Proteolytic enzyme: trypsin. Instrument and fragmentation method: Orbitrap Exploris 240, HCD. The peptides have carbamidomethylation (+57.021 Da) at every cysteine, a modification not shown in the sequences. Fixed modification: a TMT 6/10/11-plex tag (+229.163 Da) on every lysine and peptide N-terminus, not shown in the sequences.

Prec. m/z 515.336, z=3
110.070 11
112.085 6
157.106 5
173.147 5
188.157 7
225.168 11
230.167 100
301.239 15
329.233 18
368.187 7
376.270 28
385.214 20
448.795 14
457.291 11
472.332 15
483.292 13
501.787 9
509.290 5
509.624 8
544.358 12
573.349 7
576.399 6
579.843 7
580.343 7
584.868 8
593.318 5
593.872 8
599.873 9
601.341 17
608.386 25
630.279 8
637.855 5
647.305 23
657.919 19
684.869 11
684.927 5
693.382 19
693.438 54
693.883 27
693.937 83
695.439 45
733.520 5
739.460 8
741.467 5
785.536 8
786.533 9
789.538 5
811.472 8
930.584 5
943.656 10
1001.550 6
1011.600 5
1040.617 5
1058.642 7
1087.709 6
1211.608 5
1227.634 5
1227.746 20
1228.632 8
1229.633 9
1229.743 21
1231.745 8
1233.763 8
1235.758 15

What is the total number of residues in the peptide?
Its length is 8 residues.

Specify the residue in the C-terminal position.
Lysine (K).

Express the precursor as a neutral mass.
1542.986 Da, the result of (m/z minus 1.00728) times 3.

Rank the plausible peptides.
VQGSPLKK
Confidence in the match: 98%

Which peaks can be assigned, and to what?
230.167,whole tag
376.270,y1
608.386,y7(2+)
329.233,b1
601.341,b4
472.332,y4(2+)
301.239,a1
544.358,y6(2+)
457.291,b2
943.656,y4
599.873,y7-NH3(2+)
584.868,b7(2+)
811.472,b6
573.349,a4
1087.709,y6
733.520,y2

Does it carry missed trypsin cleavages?
1 altogether: after K7.

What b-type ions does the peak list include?
b1, b2, b4, b6 and b7.

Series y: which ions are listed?
y1, y2, y4, y6 and y7.